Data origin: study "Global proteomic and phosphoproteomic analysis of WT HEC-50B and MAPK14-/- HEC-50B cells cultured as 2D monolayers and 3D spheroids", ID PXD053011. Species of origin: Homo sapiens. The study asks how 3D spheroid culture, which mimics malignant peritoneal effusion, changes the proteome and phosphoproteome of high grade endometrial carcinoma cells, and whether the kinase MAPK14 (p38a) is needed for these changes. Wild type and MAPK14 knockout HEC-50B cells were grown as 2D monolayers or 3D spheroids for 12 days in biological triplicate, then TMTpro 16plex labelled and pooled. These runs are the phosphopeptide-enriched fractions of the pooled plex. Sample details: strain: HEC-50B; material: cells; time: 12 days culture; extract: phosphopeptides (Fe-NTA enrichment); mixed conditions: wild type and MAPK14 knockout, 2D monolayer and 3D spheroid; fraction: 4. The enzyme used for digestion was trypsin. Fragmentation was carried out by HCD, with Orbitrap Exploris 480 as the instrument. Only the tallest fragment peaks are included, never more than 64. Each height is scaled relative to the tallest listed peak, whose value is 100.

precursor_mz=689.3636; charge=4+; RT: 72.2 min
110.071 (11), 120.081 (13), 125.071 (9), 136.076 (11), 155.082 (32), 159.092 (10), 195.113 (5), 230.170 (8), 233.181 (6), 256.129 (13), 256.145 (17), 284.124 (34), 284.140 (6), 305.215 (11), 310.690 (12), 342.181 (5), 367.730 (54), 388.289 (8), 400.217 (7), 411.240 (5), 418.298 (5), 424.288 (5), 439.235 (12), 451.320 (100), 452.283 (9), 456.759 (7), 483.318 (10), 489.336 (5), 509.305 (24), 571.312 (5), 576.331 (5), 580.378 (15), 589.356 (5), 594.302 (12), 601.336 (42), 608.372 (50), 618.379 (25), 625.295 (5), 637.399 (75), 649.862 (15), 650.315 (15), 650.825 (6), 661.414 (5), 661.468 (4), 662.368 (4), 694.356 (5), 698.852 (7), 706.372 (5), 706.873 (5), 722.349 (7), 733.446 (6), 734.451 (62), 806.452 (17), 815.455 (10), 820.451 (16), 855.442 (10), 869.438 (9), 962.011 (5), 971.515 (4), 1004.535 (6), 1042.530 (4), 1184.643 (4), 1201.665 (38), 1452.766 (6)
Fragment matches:
451.320: y1+
637.399: y2+
734.451: y3+
367.730: y3++
452.283: b1+
509.305: b2+
608.372: b3+
698.852: b10++
869.438: b13++
310.690: y2-NH3++
1201.665: b9-H3PO4+
601.336: b9-H3PO4++
649.862: b10-H3PO4++
820.451: b13-H3PO4++
962.011: b16-H3PO4++
424.288: a1+
580.378: a3+
155.082: PG internal
195.113: PP internal
256.145: PW-CO internal
284.124: PGE internal
284.140: PW internal
342.181: PPF internal
439.235: PPPF internal
625.295: PPFPGE internal
120.081: Imm-F
159.092: Imm-W
305.215: cleaved tag
Peptide: [+304.2071]-FGVPAEGRT[+79.9663]PPPFPGEPWK[+304.2071]
Assignment confidence: very strong
Alternatives: none close
Molecular formula: C115[13C]14H191N26[15N]4O34P | Calculated mass: 2753.4228 Da | Mass error: +0.9 ppm | Bonds covered: 8 of 18 | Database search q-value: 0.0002 | Protein match: Heat shock protein beta-8 (HSPB8, Q9UJY1) | Position in protein: 79-97 | Measured neutral mass: 2753.425 Da | Order not fixed by the main ion series: P4-P10, P11-F13, P14-E16